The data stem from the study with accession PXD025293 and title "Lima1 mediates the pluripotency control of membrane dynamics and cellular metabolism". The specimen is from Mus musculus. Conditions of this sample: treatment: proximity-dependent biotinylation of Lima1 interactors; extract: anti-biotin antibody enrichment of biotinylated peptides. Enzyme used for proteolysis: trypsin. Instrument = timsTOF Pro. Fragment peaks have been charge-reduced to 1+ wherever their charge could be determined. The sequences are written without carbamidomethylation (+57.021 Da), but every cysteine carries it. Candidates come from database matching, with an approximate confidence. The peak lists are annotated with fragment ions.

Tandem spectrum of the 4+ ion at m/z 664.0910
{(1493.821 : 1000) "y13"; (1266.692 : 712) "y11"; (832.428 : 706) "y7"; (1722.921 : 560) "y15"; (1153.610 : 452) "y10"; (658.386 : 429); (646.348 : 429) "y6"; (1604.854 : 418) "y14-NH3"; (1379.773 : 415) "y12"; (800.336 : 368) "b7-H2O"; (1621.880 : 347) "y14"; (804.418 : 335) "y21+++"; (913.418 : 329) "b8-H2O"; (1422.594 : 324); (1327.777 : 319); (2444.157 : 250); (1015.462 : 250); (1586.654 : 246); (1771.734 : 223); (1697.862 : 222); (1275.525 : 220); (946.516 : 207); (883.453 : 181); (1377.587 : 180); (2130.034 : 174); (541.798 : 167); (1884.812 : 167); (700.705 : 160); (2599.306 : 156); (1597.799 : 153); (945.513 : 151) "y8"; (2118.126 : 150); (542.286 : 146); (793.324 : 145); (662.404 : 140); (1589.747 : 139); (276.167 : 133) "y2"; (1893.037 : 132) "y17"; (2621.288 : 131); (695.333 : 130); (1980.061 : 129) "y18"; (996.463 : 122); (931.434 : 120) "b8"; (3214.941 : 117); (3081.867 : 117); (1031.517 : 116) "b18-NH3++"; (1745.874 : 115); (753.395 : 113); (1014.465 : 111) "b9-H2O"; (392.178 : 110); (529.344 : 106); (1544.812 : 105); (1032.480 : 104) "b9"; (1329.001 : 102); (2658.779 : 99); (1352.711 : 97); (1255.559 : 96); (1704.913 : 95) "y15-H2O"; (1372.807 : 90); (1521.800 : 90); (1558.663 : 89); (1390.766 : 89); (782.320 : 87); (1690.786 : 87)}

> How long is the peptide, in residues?
Peptide length = 23 residues.

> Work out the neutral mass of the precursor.
(m/z − 1.00728) × 4 = 2652.335 Da.

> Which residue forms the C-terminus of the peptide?
The residue is arginine (R).

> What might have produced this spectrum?
1. EIFM(+15.99)HSGLTQNLLAHIWALADTR	99%

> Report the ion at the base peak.
m/z 1493.821 = y13; the last 13 residues (NLLAHIWALADTR), charge 1+.